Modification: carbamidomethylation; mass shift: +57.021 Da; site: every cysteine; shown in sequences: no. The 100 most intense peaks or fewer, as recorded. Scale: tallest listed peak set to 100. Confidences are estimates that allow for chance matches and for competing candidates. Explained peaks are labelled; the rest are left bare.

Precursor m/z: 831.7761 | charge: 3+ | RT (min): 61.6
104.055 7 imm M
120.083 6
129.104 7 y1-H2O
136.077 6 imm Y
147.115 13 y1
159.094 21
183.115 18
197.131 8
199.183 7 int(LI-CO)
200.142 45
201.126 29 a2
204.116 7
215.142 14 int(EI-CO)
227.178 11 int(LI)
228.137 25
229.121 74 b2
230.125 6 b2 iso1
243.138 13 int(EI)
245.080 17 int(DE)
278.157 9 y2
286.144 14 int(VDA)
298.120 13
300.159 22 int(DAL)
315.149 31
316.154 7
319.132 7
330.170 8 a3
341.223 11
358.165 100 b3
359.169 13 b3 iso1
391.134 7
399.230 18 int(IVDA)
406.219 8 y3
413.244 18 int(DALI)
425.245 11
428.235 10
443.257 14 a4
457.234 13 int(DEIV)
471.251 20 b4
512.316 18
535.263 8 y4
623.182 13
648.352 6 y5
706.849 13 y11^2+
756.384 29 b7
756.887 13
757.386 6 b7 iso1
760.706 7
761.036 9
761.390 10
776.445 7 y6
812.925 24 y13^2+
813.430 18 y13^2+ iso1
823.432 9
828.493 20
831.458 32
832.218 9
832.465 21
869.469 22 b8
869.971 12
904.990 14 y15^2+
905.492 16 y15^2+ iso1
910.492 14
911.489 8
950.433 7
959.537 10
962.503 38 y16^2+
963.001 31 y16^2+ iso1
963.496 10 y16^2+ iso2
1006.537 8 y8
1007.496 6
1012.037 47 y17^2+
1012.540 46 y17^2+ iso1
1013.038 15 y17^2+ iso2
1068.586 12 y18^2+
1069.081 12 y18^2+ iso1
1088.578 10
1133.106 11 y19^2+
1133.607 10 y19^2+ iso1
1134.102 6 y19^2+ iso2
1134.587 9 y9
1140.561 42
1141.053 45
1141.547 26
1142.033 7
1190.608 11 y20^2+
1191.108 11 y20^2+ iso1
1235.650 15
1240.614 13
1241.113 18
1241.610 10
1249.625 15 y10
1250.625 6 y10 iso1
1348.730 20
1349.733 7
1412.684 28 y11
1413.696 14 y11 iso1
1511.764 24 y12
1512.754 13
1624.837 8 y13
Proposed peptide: LDEIVDALIVYDQTEKLEQMK - confident
Mods: none
Molecular formula: C110H181N25O38S
Theoretical neutral mass: 2492.2720 Da
Mass error: +13.8 ppm
From protein: Peptide chain release factor 1 (prfA, A0AAW9K1R5)
Protein's organism: Carnobacterium maltaromaticum

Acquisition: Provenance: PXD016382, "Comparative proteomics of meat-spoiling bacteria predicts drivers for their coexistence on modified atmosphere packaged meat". Recorded for this sample: material: bacterial cells; medium: meat simulation medium; time: exponential growth phase. The digesting enzyme was trypsin. Precursors were fragmented using HCD; instrument: Q Exactive HF-X.